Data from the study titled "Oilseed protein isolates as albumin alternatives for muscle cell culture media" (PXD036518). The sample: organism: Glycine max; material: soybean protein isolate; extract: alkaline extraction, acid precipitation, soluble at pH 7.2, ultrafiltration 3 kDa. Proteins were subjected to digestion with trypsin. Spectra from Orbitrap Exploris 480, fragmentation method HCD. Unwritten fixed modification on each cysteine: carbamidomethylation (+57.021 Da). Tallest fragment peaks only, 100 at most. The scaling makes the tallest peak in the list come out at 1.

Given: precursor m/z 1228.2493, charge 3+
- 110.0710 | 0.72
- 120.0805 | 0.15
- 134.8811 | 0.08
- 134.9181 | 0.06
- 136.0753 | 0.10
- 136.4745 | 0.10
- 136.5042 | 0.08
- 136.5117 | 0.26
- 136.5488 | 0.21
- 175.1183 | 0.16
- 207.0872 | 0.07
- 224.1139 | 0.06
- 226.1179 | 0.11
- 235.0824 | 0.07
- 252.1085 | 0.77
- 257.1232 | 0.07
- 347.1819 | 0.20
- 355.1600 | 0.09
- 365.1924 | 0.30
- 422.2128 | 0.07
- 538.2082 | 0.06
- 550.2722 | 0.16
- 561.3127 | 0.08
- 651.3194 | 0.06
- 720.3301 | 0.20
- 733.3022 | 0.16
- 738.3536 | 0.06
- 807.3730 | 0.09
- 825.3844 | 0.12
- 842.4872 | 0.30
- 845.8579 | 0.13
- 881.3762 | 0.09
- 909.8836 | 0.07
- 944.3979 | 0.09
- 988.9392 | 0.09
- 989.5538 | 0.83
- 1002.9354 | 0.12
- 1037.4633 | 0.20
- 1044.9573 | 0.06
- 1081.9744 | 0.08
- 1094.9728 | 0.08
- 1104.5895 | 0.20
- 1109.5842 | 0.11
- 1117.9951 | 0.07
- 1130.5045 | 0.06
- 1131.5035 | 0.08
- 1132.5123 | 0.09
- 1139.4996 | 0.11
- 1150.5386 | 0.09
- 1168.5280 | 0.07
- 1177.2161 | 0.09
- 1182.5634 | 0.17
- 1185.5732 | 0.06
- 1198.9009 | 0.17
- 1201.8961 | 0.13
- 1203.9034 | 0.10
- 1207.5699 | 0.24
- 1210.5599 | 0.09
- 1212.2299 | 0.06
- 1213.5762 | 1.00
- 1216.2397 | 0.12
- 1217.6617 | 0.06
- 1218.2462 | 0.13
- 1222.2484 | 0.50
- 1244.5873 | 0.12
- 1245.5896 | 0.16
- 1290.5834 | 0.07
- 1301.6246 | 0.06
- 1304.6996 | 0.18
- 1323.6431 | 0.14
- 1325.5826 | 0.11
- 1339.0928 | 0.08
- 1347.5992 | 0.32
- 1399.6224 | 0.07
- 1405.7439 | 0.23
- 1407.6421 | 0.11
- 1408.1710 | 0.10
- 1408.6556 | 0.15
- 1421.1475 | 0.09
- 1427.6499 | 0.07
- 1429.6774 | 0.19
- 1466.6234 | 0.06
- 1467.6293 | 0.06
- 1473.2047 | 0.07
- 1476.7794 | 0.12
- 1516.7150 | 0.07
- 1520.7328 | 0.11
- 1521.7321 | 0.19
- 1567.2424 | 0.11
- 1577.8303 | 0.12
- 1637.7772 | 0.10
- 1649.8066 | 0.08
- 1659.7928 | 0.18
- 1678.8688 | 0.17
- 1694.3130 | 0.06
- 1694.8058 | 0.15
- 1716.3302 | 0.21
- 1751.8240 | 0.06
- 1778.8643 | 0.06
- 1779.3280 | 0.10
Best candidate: unassigned
Neutral mass: 3681.726 Da